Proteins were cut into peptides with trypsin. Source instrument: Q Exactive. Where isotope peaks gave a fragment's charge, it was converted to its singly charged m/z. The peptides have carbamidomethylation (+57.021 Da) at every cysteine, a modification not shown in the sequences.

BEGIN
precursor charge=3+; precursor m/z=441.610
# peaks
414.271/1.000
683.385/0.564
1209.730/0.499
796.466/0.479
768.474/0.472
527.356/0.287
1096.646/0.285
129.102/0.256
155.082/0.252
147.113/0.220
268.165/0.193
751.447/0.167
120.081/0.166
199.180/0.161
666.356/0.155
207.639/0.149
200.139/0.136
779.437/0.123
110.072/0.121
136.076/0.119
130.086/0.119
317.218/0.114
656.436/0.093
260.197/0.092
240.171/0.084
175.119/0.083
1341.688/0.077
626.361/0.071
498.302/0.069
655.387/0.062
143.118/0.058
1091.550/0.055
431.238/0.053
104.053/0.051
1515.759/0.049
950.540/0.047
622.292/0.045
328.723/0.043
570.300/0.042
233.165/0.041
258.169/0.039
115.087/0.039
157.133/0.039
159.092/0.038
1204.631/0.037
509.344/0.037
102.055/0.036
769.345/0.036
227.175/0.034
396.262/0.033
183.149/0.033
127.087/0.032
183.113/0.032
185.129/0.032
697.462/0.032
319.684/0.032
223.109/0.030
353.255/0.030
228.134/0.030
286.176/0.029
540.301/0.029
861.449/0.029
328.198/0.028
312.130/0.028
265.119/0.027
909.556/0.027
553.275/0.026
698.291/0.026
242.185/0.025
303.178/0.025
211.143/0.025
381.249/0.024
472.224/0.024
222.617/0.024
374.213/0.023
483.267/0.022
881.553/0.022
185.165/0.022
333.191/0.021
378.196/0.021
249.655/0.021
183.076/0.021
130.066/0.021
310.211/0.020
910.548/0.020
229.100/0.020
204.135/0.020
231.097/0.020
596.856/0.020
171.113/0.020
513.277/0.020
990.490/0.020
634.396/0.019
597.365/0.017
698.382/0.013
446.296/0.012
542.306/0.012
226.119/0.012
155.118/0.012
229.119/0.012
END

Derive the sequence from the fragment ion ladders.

The precursor at m/z 441.610 with charge 3+ has a neutral mass of 1321.808 Da.

y series, reading in from the C-terminus, initial value water plus a proton (19.018):
y1 147.113: +128.095 = K
y2 260.197: +113.084 = L/I
y3 317.218: +57.021 = G
y4 414.271: +97.053 = P
y5 527.356: +113.085 = L/I
y7 697.462: +170.106 = perhaps A + V, or G + L/I (order unknown)
y 1096.646: +399.184 = a stretch of undetermined residues
y 1209.730: +113.084 = L/I
Difference between MH+ and the last y ion: 113.09 = L/I

Series: b; read from: N-terminus; start: a proton (1.007):
b2 227.175: +226.168 = perhaps L/I + L/I
b4 498.302: +271.127 = perhaps D + R (order unknown)
b5 626.361: +128.059 = Q
b6 683.385: +57.024 = G
b7 796.466: +113.081 = L/I
b8 909.556: +113.090 = L/I

Partial sequence: LL(271.127 Da)QGLLPGLK. L is written for L/I.

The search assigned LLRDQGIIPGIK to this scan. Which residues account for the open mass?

271.127: RD, 271.128 by calculation
Peptide mass: 1321.808 Da (calculated).

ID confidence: 0.99
Fragment assignments:
127.087  internal PG-28
129.102  y1-18
130.086  y1-17
143.118  internal GI-28
147.113  y1
155.082  internal PG
171.113  internal GI
183.149  internal IP-28
199.180  a2
207.639  y4^2
211.143  internal IP
227.175  b2
242.185  y2-18
249.655  b4^2
260.197  y2
268.165  internal IPG
317.218  y3
333.191  b6-18^2
381.249  internal GIIP
396.262  y4-18
414.271  y4
498.302  b4
513.277  internal LRDQ
527.356  y5
596.856  y11-17^2
626.361  b5
655.387  a6
666.356  b6-17
683.385  b6
697.462  y7
768.474  a7
779.437  b7-17
796.466  b7
881.553  a8
909.556  b8
1096.646  y10
1209.730  y11